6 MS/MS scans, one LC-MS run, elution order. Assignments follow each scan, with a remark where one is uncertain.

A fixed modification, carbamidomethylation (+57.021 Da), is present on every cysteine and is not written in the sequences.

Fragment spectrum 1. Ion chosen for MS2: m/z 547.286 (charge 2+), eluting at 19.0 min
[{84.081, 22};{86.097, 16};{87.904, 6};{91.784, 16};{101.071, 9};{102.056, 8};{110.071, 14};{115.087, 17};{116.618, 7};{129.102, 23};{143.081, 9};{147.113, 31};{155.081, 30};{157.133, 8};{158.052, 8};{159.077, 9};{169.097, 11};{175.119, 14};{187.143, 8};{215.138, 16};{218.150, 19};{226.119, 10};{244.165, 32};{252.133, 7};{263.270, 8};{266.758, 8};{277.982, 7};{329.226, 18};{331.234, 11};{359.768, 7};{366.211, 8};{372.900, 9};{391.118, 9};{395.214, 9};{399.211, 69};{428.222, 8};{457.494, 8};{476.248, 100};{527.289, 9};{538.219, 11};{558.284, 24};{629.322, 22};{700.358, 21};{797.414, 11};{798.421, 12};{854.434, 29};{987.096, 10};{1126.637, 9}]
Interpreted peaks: [(147.113, "y1 +K"), (244.165, "y2 +P"), (558.284, "y6"), (629.322, "y7 +A"), (700.358, "y8 +A"), (797.414, "y9 +P"), (399.211, "y9^2"), (854.434, "y10 +G"), (476.248, "y11^2 +P"), (143.081, "b2 +AA"), (129.102, "y1-18"), (115.087, "a2"), (155.081, "PG internal"), (169.097, "AP internal"), (226.119, "APG internal"), (252.133, "PGP internal"), (84.081, "imm. K-17"), (102.056, "imm. E")]
Best hit: AAPGPAAGGEAPK (very strong)

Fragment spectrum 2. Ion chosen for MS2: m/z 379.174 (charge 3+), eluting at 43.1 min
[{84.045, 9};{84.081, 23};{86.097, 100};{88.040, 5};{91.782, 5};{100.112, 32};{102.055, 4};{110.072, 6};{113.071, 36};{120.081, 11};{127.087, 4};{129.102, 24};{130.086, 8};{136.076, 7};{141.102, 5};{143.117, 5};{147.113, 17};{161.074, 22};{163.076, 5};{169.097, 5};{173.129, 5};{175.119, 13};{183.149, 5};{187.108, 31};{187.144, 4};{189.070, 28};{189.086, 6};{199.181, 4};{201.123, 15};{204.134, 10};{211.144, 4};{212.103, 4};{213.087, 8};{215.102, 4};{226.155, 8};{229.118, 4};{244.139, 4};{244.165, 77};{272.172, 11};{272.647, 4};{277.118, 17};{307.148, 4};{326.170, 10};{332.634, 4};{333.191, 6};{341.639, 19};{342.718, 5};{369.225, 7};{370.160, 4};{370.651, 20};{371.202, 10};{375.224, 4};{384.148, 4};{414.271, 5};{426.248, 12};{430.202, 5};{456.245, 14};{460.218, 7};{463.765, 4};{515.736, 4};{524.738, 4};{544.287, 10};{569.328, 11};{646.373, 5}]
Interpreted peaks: [(175.119, "y1 +R"), (272.172, "y2 +P"), (369.225, "y3 +P"), (426.248, "y4 +G"), (460.218, "y8^2"), (307.148, "y8^3"), (524.738, "y9^2 +E"), (515.736, "y9-18^2"), (189.086, "a2"), (456.245, "EINV internal"), (84.045, "imm. E-18"), (86.097, "imm. L/I"), (102.055, "imm. E")]
Best hit: SEINVEGPPR plus a calcium ion in place of two protons (+37.947 Da), site not determined (moderate)

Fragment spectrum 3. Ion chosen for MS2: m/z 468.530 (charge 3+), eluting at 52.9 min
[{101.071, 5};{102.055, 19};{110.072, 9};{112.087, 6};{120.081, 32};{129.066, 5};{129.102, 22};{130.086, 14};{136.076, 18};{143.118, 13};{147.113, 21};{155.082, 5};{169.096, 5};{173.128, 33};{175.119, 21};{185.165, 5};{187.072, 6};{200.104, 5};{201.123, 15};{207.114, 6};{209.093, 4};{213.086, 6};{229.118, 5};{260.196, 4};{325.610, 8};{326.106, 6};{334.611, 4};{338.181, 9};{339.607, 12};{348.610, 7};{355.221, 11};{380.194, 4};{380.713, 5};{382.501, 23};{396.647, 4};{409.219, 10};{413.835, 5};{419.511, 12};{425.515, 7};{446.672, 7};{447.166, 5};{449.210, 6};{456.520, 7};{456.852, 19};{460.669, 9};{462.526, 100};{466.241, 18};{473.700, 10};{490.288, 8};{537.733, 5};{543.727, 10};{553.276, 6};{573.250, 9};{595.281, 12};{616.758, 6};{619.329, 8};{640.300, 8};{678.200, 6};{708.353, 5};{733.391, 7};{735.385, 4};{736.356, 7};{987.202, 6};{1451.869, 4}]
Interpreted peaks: [(175.119, "y1 +R"), (338.181, "y2 +Y"), (466.241, "y3 +Q"), (595.281, "y4 +E"), (708.353, "y5 +I"), (473.700, "y7^2 +AE[Cation:Ca]"), (537.733, "y8^2 +Q"), (573.250, "y9^2 +A"), (382.501, "y9^3"), (425.515, "y10^3 +E"), (449.210, "y3-17"), (678.200, "b6-18"), (102.055, "a1"), (462.526, "precursor-18^3"), (101.071, "imm. Q"), (112.087, "imm. R-17"), (136.076, "imm. Y")]
Best hit: EEAQAEIEQYR, carrying a calcium ion in place of two protons (+37.947 Da) at an undetermined site (strong)

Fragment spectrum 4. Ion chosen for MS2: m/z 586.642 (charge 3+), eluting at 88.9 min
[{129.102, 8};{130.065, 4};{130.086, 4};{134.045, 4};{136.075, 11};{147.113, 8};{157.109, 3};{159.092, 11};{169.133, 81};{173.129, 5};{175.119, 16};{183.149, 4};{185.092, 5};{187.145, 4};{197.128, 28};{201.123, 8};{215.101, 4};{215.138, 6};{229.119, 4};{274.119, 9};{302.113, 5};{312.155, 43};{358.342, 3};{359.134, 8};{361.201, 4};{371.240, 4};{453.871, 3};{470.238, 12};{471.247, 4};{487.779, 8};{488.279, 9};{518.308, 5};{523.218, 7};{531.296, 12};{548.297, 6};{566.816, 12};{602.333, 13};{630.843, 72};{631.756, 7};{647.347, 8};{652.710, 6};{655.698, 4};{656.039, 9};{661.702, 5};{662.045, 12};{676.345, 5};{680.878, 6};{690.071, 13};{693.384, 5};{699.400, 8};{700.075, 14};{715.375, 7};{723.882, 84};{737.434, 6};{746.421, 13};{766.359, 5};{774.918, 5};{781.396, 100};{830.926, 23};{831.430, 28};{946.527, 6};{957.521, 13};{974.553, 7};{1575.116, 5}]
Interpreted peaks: [(175.119, "y1 +R"), (693.384, "y5"), (974.553, "y8 +PAI"), (487.779, "y8^2"), (531.296, "y9^2 +S"), (566.816, "y10^2 +A"), (602.333, "y11^2 +A"), (630.843, "y12^2 +G"), (723.882, "y13^2 +W"), (781.396, "y14^2 +D"), (830.926, "y15^2 +V"), (197.128, "b2 +PV"), (312.155, "b3 +D"), (157.109, "y1-18"), (548.297, "y4-17"), (676.345, "y5-17"), (957.521, "y8-17"), (715.375, "y13-17^2"), (169.133, "a2"), (185.092, "SP internal"), (215.101, "VD internal"), (274.119, "DW-28 internal"), (302.113, "DW internal"), (359.134, "DWG internal"), (159.092, "imm. W"), (488.279, "y8^2 isotope"), (831.430, "y15^2 isotope")]
Best hit: PVDWGAASPAIQSFRR (very strong)

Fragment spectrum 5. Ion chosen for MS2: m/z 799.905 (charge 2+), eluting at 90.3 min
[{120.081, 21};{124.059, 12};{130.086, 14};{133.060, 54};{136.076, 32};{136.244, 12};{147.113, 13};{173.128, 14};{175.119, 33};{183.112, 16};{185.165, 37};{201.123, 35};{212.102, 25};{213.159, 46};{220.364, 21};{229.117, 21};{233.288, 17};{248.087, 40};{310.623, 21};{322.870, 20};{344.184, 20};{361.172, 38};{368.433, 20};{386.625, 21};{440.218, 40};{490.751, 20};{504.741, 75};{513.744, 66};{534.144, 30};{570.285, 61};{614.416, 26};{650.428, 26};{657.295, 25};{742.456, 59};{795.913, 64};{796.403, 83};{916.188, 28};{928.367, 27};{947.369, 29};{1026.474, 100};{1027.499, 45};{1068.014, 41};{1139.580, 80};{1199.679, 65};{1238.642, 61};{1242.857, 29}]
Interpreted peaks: [(133.060, "y1 +N"), (248.087, "y2 +D"), (361.172, "y3 +L"), (796.403, "b7"), (1026.474, "b9 +TE"), (513.744, "b9^2"), (1139.580, "b10 +L"), (570.285, "b10^2"), (1238.642, "b11 +V"), (440.218, "b8-18^2"), (504.741, "b9-18^2"), (173.128, "VT-28 internal"), (183.112, "VT-18 internal"), (185.165, "LV-28 internal"), (201.123, "VT internal"), (213.159, "LV internal"), (229.117, "EV internal")]
Best hit: NRAPEEVTELVLDN (strong)

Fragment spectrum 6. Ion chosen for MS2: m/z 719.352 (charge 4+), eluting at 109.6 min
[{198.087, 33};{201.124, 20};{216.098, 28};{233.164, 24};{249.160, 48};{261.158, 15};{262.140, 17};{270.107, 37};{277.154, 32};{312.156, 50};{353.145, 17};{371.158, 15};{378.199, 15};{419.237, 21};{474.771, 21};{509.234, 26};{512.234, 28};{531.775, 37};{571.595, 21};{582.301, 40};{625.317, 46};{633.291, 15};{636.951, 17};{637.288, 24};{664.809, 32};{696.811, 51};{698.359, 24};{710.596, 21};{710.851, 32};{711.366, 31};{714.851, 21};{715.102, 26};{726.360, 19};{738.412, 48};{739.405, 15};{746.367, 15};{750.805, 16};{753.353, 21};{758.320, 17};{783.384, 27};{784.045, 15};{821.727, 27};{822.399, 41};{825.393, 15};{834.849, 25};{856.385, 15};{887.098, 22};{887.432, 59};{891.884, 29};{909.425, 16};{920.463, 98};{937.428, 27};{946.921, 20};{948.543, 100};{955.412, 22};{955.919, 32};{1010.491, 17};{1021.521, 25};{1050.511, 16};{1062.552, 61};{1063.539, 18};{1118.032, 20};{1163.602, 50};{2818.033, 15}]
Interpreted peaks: [(262.140, "y2 +DK"), (512.234, "y4 +SY"), (625.317, "y5 +I"), (738.412, "y6 +L"), (948.543, "y8 +PL"), (474.771, "y8^2"), (1118.032, "y20^2"), (783.384, "y21^3 +I"), (821.727, "y22^3 +D"), (887.098, "y24^3 +PV"), (216.098, "b2 +QS"), (198.087, "b2-18"), (509.234, "b5-18"), (750.805, "b14-17^2"), (834.849, "b16-17^2"), (955.412, "b18-17^2"), (714.851, "precursor-18^4"), (715.102, "precursor-17^4"), (312.156, "PVD internal"), (887.432, "y24^3 isotope"), (955.919, "b18-17^2 isotope")]
Best hit: QSPVDIDTATAQHDPALQPLLISYDK plus a calcium ion in place of two protons (+37.947 Da), site not determined (weak)

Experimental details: The sample comes from Mus musculus. Recorded for this sample: material: retina; genotype: wild type; health: healthy; time: postnatal day 38; setting: dark rearing to postnatal day 28, then cyclic light rearing for 9 days; sex: male. Protease used: trypsin. The peptide ions were fragmented by HCD; the mass spectrometer was Q Exactive.